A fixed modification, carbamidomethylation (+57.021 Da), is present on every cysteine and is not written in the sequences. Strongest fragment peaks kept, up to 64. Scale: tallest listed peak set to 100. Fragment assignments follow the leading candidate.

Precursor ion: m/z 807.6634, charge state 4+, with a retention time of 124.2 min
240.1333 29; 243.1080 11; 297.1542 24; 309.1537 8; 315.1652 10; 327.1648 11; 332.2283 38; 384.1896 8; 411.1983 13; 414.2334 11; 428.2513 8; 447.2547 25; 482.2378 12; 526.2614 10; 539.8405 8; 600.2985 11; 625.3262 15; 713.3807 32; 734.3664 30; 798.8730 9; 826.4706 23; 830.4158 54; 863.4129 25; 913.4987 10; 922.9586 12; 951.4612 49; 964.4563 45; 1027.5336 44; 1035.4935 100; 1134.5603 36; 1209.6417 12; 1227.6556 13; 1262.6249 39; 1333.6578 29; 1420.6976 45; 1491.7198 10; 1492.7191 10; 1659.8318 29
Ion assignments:
m/z 332.2283: y(3)
m/z 447.2547: y(4)
m/z 734.3664: y(7)
m/z 863.4129: y(8)
m/z 964.4563: y(9)
m/z 1035.4935: y(10)
m/z 1134.5603: y(11)
m/z 1262.6249: y(12)
m/z 1333.6578: y(13)
m/z 1420.6976: y(14)
m/z 1491.7198: y(15)
m/z 830.4158: y(17)^2
m/z 922.9586: y(20)^2
m/z 951.4612: y(21)^2
m/z 414.2334: b(4)
m/z 600.2985: b(6)
m/z 713.3807: b(7)
m/z 826.4706: b(8)
m/z 913.4987: b(9)
m/z 1027.5336: b(10)
m/z 1227.6556: b(12)
m/z 1209.6417: b(12)-H2O
m/z 240.1333: int(APA)
m/z 243.1080: int(GGGA)
m/z 297.1542: int(GAPA)
m/z 315.1652: int(LSN)
m/z 327.1648: int(PAAS)
m/z 428.2513: int(LLSN)
m/z 526.2614: int(PAASAQ)
m/z 1492.7191: y(15) 13C
Rank 1: GKDIEGLLSNLSVGGGAPAASAQVATETADDGKK
ID confidence: 99%
Runners-up: nothing close
PTMs: none
Molecular formula: C135H227N39O52
Calculated mass: 3226.6317 Da
Error: -2.2 ppm
Share of listed intensity explained: 89%
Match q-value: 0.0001
Protein match: 60S acidic ribosomal protein P1, putative (PBANKA_0943600, A0A509AJ86)
Protein positions: 63-96
Organism: Plasmodium berghei
Residues the ladder does not order: G1-I4, E5-G6, L11-S12, G15-A17, P18-A19, T28-D30, G32-K34

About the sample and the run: Proteolysis was carried out with trypsin. The instrument was Q Exactive Plus.